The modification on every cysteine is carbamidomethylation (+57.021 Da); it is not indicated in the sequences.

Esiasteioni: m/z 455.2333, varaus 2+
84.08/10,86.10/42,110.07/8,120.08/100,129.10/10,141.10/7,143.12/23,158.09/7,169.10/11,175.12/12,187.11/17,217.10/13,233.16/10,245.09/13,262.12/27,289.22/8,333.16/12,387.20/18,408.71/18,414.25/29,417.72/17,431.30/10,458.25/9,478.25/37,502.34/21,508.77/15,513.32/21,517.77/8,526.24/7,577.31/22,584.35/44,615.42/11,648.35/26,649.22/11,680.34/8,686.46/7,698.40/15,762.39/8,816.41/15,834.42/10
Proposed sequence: FNAVVM(+15.99)GR, 99%
Modified residues: oxidation on M6
Elemental formula: C39H64N12O11S
Error: -1.9 ppm
Bond coverage: 5 of 7
Order not shown by the fragments: V5-G7
Labelled peaks: F immonium at 120.08, y6-CH4SO at 584.35, y4 at 478.25, y4-CH4SO at 414.25, b2 at 262.12, y6 at 648.35, y5 at 577.31, y5-CH4SO at 513.32, y7-CH4SO at 698.40, b2-NH3 at 245.09, y1 at 175.12, b3 at 333.16, y7 at 762.39, y1-NH3 at 158.09

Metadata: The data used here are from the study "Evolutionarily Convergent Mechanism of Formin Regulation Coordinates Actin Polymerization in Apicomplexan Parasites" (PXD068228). Taxon: Toxoplasma gondii ME49. Bead-bound proteins boiled in reducing buffer, partly separated on 12% Bis-Tris gel, Coomassie-stained, excised, reduced, alkylated, trypsin-digested in gel; 2 h C18 nanoLC on Orbitrap Eclipse, data-dependent HCD MS2. Sample conditions: strain: ME49; extract: in-gel tryptic digest. Proteins were digested with trypsin. MS instrument: Orbitrap Eclipse.